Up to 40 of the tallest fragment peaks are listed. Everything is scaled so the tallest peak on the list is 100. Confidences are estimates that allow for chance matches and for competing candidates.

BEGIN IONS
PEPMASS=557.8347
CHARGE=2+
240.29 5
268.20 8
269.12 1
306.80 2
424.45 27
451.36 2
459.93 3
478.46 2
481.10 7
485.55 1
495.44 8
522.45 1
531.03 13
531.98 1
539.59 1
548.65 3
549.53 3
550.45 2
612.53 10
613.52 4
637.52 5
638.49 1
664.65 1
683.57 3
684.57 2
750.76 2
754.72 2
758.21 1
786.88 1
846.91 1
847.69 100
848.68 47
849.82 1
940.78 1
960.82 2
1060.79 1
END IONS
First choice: GPIPLSVYLR
Match probability: 0.99
Formula: C53H87N13O13
Share of listed intensity explained: 74%
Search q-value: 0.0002
Organism: Selaginella moellendorffii
Observed mass: 1113.655 Da
Order taken from the database: G1-P2, P4-L5, S6-V7, Y8-R10
Annotated peaks: a3 (240.29), b3 (268.20), y7++ (424.45), y3 (451.36), b5 (478.46), y8++ (481.10), y5 (637.52), y5 13C (638.49), y7 (847.69), y7 13C (848.68)

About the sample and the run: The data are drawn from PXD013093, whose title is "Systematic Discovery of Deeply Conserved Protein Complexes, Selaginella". The sample was sourced from Selaginella moellendorffii. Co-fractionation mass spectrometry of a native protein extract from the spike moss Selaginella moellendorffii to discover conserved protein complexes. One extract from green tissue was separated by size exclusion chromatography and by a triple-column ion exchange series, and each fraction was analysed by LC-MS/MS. The sample: run type: fraction series; material: green tissue; extract: native protein extract, size exclusion chromatography; fraction: SEC fraction 06. Protein digestion was performed with trypsin. Spectra from Orbitrap Fusion Lumos. Fragment m/z values are accurate only to about 0.5.